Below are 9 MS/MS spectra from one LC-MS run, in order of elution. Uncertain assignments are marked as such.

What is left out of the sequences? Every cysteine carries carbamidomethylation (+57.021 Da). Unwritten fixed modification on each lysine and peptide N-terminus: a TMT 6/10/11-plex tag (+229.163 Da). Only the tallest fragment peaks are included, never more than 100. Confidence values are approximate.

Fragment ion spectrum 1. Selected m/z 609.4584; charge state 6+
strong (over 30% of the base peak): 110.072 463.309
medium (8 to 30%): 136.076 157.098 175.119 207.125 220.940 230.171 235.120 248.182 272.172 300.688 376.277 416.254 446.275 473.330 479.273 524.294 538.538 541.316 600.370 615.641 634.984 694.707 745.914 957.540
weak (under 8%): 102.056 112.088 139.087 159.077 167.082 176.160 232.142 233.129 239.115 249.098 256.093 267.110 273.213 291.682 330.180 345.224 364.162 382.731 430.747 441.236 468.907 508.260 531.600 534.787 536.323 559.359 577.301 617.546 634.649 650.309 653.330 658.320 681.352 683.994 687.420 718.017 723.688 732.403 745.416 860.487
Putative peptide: EKDTDSTGS[+79.9663]PDRDGM[+15.9949]PSPHEPPYHSK with an M+1 precursor
Certainty: 0.40
Lower-ranked matches: EKDTDS[+79.9663]TGSPDRDGM[+15.9949]PSPHEPPYHSK with an M+1 precursor (prob. 0.20); EKDTDST[+79.9663]GSPDRDGM[+15.9949]PSPHEPPYHSK with an M+1 precursor (prob. 0.15); EKDTDSTGSPDRDGM[+15.9949]PS[+79.9663]PHEPPYHSK with an M+1 precursor (prob. 0.10)
The site of the modification is ambiguous.
Peak labels for the first candidate:
110.072 → Imm-H
463.309 → y2+
479.273 → y6++
230.171 → intact tag
524.294 → b5++
235.120 → internal PH
376.277 → y1+
416.254 → b3++
207.125 → internal PH-CO
600.370 → y3+
957.540 → y6+
136.076 → Imm-Y
300.688 → y3++
860.487 → y5+
681.352 → b9-H3PO4++
430.747 → y5++
159.077 → internal TG
534.787 → y7-H2O++
267.110 → internal HE
745.416 → y4-H2O+
364.162 → internal PHE
249.098 → internal HE-H2O
112.088 → Imm-R-NH3
291.682 → y3-H2O++
102.056 → Imm-E
239.115 → internal HE-CO

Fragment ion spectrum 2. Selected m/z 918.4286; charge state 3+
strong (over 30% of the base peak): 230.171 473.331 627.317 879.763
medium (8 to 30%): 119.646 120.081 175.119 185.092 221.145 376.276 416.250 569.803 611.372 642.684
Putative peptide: WLHSGRGDDASEEGQNGSS[+79.9663]PK with an M+1 precursor
Certainty: 0.55
Lower-ranked matches: WLHSGRGDDASEEGQNGS[+79.9663]SPK with an M+1 precursor (prob. 0.10); WLHSGRGDDAS[+79.9663]EEGQNGSSPK with an M+1 precursor (prob. 0.10); WLHSGRGDDAS[+79.9663]EEGQN[+0.9840]GSSPK (prob. 0.10)
Peak labels for the first candidate:
230.171 → intact tag
473.331 → y2+
627.317 → b9++
569.803 → b8++
376.276 → y1+
416.250 → b1+

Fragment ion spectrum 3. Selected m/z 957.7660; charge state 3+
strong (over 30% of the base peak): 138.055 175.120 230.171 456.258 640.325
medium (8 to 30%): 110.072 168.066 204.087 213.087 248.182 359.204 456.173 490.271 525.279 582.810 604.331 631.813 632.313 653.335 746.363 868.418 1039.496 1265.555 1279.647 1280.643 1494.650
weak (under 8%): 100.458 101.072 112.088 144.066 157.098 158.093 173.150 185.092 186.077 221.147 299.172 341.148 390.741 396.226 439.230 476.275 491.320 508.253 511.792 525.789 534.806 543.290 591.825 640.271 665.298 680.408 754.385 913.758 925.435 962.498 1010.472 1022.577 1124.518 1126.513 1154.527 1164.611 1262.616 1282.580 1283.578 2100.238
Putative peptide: FRFQGNANDPDQN[+0.9840]GNNTQS[+79.9663]PPSR
Certainty: 0.90
Error: +6.6 ppm
Peak labels:
456.258 → y4+
640.325 → b9++
230.171 → intact tag
175.120 → y1+
1280.643 → b9+ isotope
1039.496 → y10-H3PO4+
1279.647 → b9+
746.363 → b11++
582.810 → b8++
1494.650 → y14-H3PO4+
359.204 → y3+
632.313 → b9-NH3++ isotope
525.279 → y5-H3PO4+
213.087 → internal DP
653.335 → y6-H3PO4+
631.813 → b9-NH3++
456.173 → internal DPDQ
490.271 → b6++
112.088 → Imm-R-NH3
439.230 → y4-NH3+
1262.616 → b9-NH3+
1154.527 → y11-H3PO4+
185.092 → internal PS
1283.578 → y12-H3PO4+ isotope
1282.580 → y12-H3PO4+
1164.611 → b8+
962.498 → b6-NH3+
396.226 → b4-NH3++
754.385 → y7-H3PO4+
1010.472 → b16++
341.148 → internal PDQ
525.789 → b7++
680.408 → b3+
101.072 → Imm-Q
158.093 → y1-NH3+
157.098 → internal PS-CO

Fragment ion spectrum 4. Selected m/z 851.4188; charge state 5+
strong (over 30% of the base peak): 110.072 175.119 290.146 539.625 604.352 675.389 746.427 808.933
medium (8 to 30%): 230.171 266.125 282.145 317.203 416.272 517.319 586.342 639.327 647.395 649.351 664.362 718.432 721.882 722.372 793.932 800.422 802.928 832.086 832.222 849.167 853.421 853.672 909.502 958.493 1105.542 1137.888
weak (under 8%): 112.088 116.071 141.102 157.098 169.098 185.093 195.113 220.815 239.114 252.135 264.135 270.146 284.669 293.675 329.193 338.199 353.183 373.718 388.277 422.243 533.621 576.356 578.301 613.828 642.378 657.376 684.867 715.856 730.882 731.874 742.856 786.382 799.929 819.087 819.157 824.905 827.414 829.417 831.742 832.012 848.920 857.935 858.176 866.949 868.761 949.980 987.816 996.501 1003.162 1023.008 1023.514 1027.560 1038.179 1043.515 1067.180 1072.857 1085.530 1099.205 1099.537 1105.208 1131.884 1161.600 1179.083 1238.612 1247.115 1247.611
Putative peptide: SVTSAAPPSPATTHQHS[+79.9663]LEEPSN[+0.9840]GIRESAPSGKDDR
Certainty: 0.90
Error: +3.2 ppm
Peak labels:
746.427 → b6+
675.389 → b5+
290.146 → y2+
175.119 → y1+
110.072 → Imm-H
808.933 → y13++
539.625 → y13+++
604.352 → b4+
586.342 → b4-H2O+
230.171 → intact tag
647.395 → a5+
282.145 → internal PPS
958.493 → y16++
718.432 → a6+
800.422 → y13-NH3++
416.272 → b2+
266.125 → internal HQ
517.319 → b3+
639.327 → y16+++
317.203 → b1+
252.135 → internal PAT-H2O
657.376 → b5-H2O+
1247.611 → y21-H3PO4++ isotope
1023.514 → y17++ isotope
157.098 → internal PS-CO
949.980 → y16-NH3++
185.093 → internal PS
388.277 → a2+
169.098 → internal AP
141.102 → internal AP-CO
353.183 → internal APPS
857.935 → y14-NH3++
799.929 → y13-H2O++
1027.560 → b9+
195.113 → internal PP
1247.115 → y21-H3PO4++
239.114 → internal TH
270.146 → internal PAT
576.356 → a4+
1023.008 → y17++
112.088 → Imm-R-NH3
1161.600 → y9+
264.135 → internal PPS-H2O

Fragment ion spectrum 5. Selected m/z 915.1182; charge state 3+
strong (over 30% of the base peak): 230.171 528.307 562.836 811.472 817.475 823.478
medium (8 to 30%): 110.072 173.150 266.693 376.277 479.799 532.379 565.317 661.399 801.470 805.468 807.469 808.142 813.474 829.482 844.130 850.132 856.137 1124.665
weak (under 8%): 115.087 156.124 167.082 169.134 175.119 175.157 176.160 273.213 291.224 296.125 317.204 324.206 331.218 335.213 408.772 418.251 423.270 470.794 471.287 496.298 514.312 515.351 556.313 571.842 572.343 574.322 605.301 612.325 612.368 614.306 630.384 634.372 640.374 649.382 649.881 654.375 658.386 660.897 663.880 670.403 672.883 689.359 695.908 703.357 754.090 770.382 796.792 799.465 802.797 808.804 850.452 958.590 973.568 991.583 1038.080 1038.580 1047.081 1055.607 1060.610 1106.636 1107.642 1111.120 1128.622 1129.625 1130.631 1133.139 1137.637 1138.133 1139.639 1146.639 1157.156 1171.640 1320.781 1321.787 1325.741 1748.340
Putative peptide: TSSKES[+79.9663]S[+79.9663]PVPS[+79.9663]PTLDRK
Certainty: 0.95
Error: +2.8 ppm
Peak labels:
562.836 → y8-H3PO4++
230.171 → intact tag
479.799 → y6++
1124.665 → y8-H3PO4+
266.693 → y2++
532.379 → y2+
376.277 → y1+
958.590 → y6+
331.218 → b1+
418.251 → b2+
1321.787 → y10-H3PO4+ isotope
324.206 → y3++
514.312 → y7-H3PO4++
973.568 → b5-H2O+
470.794 → y6-H2O++
630.384 → y3-NH3+
614.306 → b7-H3PO4++
612.368 → y9-H3PO4++
471.287 → y6-NH3++
1320.781 → y10-H3PO4+
1060.610 → b6-H3PO4+
660.897 → y10-H3PO4++
991.583 → b5+
515.351 → y2-NH3+
496.298 → b5++

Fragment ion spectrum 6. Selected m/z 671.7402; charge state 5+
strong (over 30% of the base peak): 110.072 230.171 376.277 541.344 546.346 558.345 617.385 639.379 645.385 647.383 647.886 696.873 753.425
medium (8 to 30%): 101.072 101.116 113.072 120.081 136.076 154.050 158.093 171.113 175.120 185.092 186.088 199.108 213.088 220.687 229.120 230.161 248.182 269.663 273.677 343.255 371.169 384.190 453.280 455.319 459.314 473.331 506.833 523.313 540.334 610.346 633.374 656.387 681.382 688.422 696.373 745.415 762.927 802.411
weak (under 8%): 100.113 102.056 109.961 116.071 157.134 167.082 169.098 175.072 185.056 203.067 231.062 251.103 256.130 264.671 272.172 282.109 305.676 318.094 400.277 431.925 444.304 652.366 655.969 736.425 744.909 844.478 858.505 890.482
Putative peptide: LTNPKS[+79.9663]PDPDPTGQNALDDSAASM[+15.9949]K with an M+1 precursor
Certainty: 0.85
Lower-ranked matches: LTNPKS[+79.9663]PDPDPTGQN[+0.9840]ALDDSAASM[+15.9949]K (prob. 0.10)
The extra dalton could be deamidation or an isotope peak.
Peak labels for the first candidate:
376.277 → y1+
647.886 → b8-H3PO4++ isotope
230.171 → intact tag
647.383 → b8-H3PO4++
753.425 → b10-H3PO4++
541.344 → b6-H3PO4++
546.346 → y3-CH4SO+
696.873 → b8++ isotope
558.345 → b3+
617.385 → y4-CH4SO+
610.346 → y3+
802.411 → b10++
459.314 → y2-CH4SO+
523.313 → y2+
696.373 → b8++
681.382 → y4+
506.833 → b5++
343.255 → b1+
101.072 → Imm-Q
273.677 → y3-CH4SO++
384.190 → internal PTGQ
371.169 → internal GQNA
540.334 → b3-H2O+
688.422 → y5-CH4SO+
305.676 → y3++
444.304 → b2+
256.130 → internal PTG
890.482 → y7-CH4SO+
318.094 → internal DDS

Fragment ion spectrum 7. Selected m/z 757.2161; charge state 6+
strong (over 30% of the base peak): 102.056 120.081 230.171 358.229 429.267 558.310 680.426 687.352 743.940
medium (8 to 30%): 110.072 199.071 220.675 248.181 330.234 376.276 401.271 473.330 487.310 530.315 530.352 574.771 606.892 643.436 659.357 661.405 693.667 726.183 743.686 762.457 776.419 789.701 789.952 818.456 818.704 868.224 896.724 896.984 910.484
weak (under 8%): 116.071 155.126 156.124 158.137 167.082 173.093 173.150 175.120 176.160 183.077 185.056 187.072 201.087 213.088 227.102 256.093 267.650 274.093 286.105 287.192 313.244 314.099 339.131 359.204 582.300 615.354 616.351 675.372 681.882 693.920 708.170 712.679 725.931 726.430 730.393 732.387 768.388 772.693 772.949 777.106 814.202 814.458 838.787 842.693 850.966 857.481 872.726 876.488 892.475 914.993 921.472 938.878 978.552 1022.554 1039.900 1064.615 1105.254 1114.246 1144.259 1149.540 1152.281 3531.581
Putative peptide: GAAEEADS[+79.9663]EDS[+79.9663]DAEEKPVKQEDFPKDLGPK with an M+1 precursor
Certainty: 0.85
Peak labels:
230.171 → intact tag
558.310 → b4+
102.056 → Imm-E
687.352 → b5+
429.267 → b3+
358.229 → b2+
680.426 → y8++
120.081 → Imm-F
762.457 → y14+++
643.436 → y4+
530.315 → a4+
606.892 → y7++
473.330 → y2+
659.357 → a5+
530.352 → y3+
401.271 → a3+
376.276 → y1+
330.234 → a2+
287.192 → b1+
616.351 → internal EEK
857.481 → y11-H2O++
730.393 → internal KQED

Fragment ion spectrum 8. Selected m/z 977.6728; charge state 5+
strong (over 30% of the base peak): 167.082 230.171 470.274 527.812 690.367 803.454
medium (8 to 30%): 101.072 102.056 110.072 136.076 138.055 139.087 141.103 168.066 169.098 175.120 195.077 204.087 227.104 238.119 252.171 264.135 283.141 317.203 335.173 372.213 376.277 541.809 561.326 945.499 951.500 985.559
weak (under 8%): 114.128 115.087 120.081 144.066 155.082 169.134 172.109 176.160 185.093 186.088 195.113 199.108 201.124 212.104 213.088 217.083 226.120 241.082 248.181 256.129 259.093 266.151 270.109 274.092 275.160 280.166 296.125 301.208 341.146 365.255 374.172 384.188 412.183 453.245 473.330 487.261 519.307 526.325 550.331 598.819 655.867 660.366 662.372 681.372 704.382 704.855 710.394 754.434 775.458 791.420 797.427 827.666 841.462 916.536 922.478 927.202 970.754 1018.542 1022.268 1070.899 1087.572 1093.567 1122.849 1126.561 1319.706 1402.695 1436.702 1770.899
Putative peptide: SPFEIIS[+79.9663]PPAS[+79.9663]PPEM[+15.9949]TGQRVPSAPGQESPVPDTKST[+79.9663]PPTR
Certainty: 0.30
Lower-ranked matches: SPFEIIS[+79.9663]PPASPPEM[+15.9949]TGQRVPSAPGQES[+79.9663]PVPDTKST[+79.9663]PPTR (prob. 0.20); SPFEIIS[+79.9663]PPAS[+79.9663]PPEM[+15.9949]TGQRVPSAPGQESPVPDTKS[+79.9663]TPPTR (prob. 0.10); SPFEIIS[+79.9663]PPASPPEM[+15.9949]TGQRVPSAPGQES[+79.9663]PVPDTKS[+79.9663]TPPTR (prob. 0.05)
The site of the modification is ambiguous.
Peak labels for the first candidate:
470.274 → y4+
690.367 → b4+
230.171 → intact tag
803.454 → b5+
101.072 → Imm-Q
317.203 → b1+
985.559 → b7-H3PO4+
102.056 → Imm-E
175.120 → y1+
238.119 → internal PSA-H2O
283.141 → internal PGQ
561.326 → b3+
226.120 → internal APG
120.081 → Imm-F
598.819 → y8++
266.151 → internal PPA
704.855 → y10++
662.372 → a4+
256.129 → internal PSA
775.458 → a5+
655.867 → y10-H3PO4++
453.245 → y4-NH3+
916.536 → b6+
412.183 → internal PGQE
374.172 → internal PFE

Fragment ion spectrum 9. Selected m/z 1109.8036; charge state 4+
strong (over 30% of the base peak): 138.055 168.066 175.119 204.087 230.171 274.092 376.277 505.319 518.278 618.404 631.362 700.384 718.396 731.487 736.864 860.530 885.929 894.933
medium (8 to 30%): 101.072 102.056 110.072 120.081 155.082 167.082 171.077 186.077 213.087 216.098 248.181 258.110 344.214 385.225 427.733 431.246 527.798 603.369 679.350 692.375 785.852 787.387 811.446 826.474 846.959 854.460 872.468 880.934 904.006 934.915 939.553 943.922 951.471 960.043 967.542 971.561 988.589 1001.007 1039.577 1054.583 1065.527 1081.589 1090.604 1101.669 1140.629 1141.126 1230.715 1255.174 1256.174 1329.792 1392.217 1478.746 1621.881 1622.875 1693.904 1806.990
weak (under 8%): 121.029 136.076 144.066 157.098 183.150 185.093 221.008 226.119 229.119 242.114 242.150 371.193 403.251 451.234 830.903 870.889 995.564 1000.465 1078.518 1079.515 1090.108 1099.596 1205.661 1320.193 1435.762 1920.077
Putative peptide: NSSLS[+79.9663]PGLNTSNGDGSETETTSAILASVKEQELQFER with an M+1 precursor
Certainty: 0.85
Lower-ranked matches: NSSLSPGLNTSNGDGS[+79.9663]ETETTSAILASVKEQELQFER with an M+1 precursor (prob. 0.05)
The site of the modification is ambiguous.
Peak labels for the first candidate:
230.171 → intact tag
700.384 → b5-H3PO4+
175.119 → y1+
718.396 → y9++
631.362 → b4+
518.278 → b3+
101.072 → Imm-Q
854.460 → b7-H3PO4+
120.081 → Imm-F
431.246 → b2+
1065.527 → b8+
967.542 → b8-H3PO4+
846.959 → y12++
1622.875 → y11+ isotope
960.043 → y14++
102.056 → Imm-E
344.214 → b1+
1081.589 → b9-H3PO4+
811.446 → y11++
603.369 → a4+
1255.174 → y20++
1621.881 → y11+
692.375 → y5+
1079.515 → y8+ isotope
403.251 → a2+
1078.518 → y8+
451.234 → y3+
1435.762 → y9+
226.119 → y3++
371.193 → internal QEL
995.564 → y15++

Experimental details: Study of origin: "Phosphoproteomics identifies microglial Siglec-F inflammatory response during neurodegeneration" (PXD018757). Sample from Mus musculus. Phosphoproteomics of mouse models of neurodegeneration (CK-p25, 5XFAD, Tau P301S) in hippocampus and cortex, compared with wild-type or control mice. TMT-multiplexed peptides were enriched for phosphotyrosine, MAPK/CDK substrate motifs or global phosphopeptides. Recorded for this sample: method: TMT labelled, phosphopeptide enrichment, LC-MS/MS. Digest: trypsin. The technique used to fragment the peptides was HCD.